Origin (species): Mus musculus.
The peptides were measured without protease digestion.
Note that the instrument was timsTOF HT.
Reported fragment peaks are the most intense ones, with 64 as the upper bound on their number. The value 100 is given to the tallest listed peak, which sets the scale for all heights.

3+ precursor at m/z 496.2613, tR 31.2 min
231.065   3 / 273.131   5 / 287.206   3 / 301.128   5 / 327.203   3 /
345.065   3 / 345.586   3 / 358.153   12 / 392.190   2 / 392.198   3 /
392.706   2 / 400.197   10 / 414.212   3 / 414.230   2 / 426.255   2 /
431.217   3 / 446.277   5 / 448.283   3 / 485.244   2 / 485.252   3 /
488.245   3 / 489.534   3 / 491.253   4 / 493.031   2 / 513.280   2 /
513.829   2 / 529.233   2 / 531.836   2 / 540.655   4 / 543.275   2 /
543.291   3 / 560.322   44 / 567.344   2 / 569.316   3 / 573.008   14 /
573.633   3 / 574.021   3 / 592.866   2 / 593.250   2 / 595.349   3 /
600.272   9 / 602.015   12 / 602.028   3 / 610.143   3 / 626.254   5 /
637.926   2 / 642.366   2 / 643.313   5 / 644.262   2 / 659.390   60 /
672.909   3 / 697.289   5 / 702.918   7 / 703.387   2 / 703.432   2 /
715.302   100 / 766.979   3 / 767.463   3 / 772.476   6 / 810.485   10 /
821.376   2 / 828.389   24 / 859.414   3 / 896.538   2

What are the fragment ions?
y3 (446.277) | y4 (560.322) | y5 (659.390) | y6 (772.476) | b4 (414.212) | b5 (485.244) | b6 (600.272) | b7 (715.302) | b7²⁺ (358.153) | b8 (828.389) | y4-NH3 (543.291) | y5-NH3 (642.366) | b7-H2O (697.289) | internal NW (301.128) | internal IVN (327.203) | internal VNW (400.197) | internal IVNW (513.280)

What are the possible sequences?
* AGREADDIVNWLK (99%)

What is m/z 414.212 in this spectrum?
Peak at m/z 414.212, assigned b4: the first 4 residues (AGRE), charge 1+.

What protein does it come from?
Protein disulfide-isomerase (P4hb, P09103), residues 120 to 132.

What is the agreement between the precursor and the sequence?
Error +3.0 ppm vs. calculated m/z 496.2598.